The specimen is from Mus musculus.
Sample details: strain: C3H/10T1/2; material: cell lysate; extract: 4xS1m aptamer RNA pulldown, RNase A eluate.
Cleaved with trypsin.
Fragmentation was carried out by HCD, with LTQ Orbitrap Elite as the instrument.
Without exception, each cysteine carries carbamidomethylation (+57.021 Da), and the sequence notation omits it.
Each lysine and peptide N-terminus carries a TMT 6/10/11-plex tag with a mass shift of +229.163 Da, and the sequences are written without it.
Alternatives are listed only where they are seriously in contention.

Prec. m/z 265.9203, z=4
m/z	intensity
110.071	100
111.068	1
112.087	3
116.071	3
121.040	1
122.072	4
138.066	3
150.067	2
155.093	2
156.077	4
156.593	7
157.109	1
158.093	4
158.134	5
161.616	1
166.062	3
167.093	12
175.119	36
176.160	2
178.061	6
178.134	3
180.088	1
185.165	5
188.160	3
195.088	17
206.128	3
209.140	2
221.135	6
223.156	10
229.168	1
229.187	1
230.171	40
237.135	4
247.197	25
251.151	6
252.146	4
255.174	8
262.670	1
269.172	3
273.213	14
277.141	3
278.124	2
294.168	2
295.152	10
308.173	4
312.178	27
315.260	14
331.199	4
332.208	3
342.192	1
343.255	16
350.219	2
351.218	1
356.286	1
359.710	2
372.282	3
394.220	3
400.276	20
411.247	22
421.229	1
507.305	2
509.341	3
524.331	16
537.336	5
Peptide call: LGHLVHR
Estimated confidence: high, 99%
Calculated monoisotopic mass: 1059.6504 Da
Precursor error: +1.6 ppm
Matched intensity: 78%
From protein: Large ribosomal subunit protein eL8 (Rpl7a, P12970)
Location: 190-196
Taxon: Mus musculus
Observed mass: 1059.652 Da
Stretches of unproven order: none
Explained peaks:
mz,ion
110.071,imm(H)
230.171,whole tag
175.119,y1
312.178,y2
411.247,y3
400.276,b2
195.088,int GH
524.331,y4
343.255,b1
315.260,a1
167.093,int GH-CO
223.156,int HL-CO
295.152,y2-NH3
156.593,y2^2
251.151,int HL
221.135,y5^3
537.336,b3
308.173,int GHL
237.135,int VH
158.093,y1-NH3
331.199,y5^2
509.341,a3
372.282,a2
112.087,imm(R-NH3)
206.128,y3^2
269.172,b3^2
394.220,y3-NH3
359.710,y6^2
350.219,int HLV
294.168,y2-H2O
209.140,int VH-CO
507.305,y4-NH3
157.109,y1-H2O
262.670,y4^2